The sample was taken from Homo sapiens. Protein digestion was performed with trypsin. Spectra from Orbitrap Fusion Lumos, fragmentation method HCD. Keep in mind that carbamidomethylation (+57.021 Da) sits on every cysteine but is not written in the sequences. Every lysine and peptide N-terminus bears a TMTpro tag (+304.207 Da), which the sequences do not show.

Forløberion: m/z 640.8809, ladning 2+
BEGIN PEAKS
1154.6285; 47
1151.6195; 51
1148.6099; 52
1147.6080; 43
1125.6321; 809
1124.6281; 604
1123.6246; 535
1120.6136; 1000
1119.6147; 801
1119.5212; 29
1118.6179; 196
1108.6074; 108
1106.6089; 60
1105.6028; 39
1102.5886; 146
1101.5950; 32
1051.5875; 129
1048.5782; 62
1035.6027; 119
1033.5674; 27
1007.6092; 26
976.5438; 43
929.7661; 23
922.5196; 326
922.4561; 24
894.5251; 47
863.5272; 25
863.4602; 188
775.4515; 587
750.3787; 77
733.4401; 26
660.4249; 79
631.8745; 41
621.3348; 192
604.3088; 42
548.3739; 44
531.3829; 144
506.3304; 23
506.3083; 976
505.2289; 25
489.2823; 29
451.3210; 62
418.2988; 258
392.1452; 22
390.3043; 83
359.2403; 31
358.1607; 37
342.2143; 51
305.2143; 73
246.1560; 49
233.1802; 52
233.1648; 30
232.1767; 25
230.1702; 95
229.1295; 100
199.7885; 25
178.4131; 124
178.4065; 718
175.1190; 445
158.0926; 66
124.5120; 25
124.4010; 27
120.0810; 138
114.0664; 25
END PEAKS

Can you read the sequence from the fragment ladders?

The neutral mass of the precursor (m/z 640.8809, 2+) is 1279.747 Da.

y series (read from the C-terminus; start 19.018, water plus a proton):
y1 175.1190: +156.1012 = R
y2 246.1560: +71.0370 = A
y3 359.2403: +113.0843 = L/I
y4 506.3083: +147.0680 = F
y5 621.3348: +115.0265 = D
y6 750.3787: +129.0439 = E
y7 863.4602: +113.0815 = L/I
Gap from the last y ion to MH+: 417.29 = L/I with the terminal +304.21

b ions: N-terminus first, starting mass one proton (1.007):
b1 418.2988: +417.2915 = L/I with the terminal +304.21
b2 531.3829: +113.0841 = L/I
b3 660.4249: +129.0420 = E
b4 775.4515: +115.0266 = D
b5 922.5196: +147.0681 = F
b6 1035.6027: +113.0831 = L/I
Difference between MH+ less water and the last b ion: 227.14 = a gap that may be A + R, or L/I + N, or Q + V (this step gives no order)

The match is LIEDFLAR (calculated mass 1279.746 Da). These steps cannot tell L from I.

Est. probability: 99%
Annotated peaks:
immonium F 120.0810
y1-NH3 158.0926
y1 175.1190
y2-NH3 229.1295
y2 246.1560
cleaved tag 305.2143
y3-NH3 342.2143
int(IED) 358.1607
y3 359.2403
a1 390.3043
int(EDF) 392.1452
b1 418.2988
y4-NH3 489.2823
int(IEDF) 505.2289
y4 506.3083
b2 531.3829
y5-NH3 604.3088
y5 621.3348
prec-H2O++ 631.8745
b3 660.4249
y6 750.3787
b4 775.4515
y7 863.4602
a5 894.5251
b5 922.5196
a6 1007.6092
b6 1035.6027